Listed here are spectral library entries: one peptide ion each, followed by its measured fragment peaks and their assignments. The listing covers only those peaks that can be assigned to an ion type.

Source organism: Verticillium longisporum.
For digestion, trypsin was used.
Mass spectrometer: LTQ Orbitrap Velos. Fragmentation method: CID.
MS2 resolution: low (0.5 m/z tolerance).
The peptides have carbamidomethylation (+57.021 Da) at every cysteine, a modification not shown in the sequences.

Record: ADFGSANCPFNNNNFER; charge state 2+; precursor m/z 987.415
451.18;6 y3
549.31;3 b6
565.25;7 y4
646.29;4 b7-NH3
663.45;5 b7
679.33;12 y5
792.61;10 y13^2+
793.45;18 y6
805.32;12 b8-H2O
821.03;12 y14^2+
823.40;26 b8
885.36;4 y15-H2O^2+
890.45;4 y7-NH3
894.50;34 y15^2+
907.44;27 y7
1050.40;3 b10-NH3
1067.39;6 b10
1134.53;9 y9-NH3
1151.54;100 y9
1181.60;6 b11
1294.56;6 y10-NH3
1311.54;39 y10
1408.63;3 y11-NH3
1409.60;4 b13
1425.58;26 y11
1496.74;9 y12
1653.57;5 b15-NH3
1782.55;4 b16-NH3
Probability correct: 99%

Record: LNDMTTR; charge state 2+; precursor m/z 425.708
175.23;3 y1
211.14;8 b2-NH3
228.13;22 b2
276.21;10 y2
343.20;12 b3
359.25;2 y3-H2O
369.28;2 y6^2+
377.35;37 y3
416.56;55 precursor-H2O^2+
457.10;5 b4-NH3
474.09;3 b4
508.42;20 y4
557.31;4 b5-H2O
623.29;100 y5
737.47;19 y6
Probability correct: 99%